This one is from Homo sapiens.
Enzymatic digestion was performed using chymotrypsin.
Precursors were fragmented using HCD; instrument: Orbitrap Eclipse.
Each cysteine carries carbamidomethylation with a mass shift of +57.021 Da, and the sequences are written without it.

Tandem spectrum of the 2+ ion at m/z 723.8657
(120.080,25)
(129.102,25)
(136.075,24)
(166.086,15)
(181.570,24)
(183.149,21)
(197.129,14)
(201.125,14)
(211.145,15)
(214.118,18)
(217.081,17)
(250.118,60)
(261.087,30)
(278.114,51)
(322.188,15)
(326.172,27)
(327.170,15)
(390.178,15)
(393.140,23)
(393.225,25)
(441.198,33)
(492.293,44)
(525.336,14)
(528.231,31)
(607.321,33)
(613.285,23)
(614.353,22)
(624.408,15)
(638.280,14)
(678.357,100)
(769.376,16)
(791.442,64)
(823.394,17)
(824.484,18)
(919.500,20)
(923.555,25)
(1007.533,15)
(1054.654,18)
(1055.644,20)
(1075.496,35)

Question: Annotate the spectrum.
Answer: 166.086 = y1 +F; 322.188 = y2 +R; 393.225 = y3 +A; 492.293 = y4 +V; 607.321 = y5 +D; 678.357 = y6 +A; 791.442 = y7 +I; 919.500 = y8 +Q; 326.172 = b3 +[Gln->pyro-Glu]-QLT; 441.198 = b4 +D; 528.231 = b5 +S; 769.376 = b7 +QI; 638.280 = b6-H2O; 197.129 = a2; 217.081 = int. TD; 120.080 = imm. F

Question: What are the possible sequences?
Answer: [Gln->pyro-Glu]-QLTDSQIADVARF [0.99]

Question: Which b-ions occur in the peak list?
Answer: b3, b4, b5 and b7.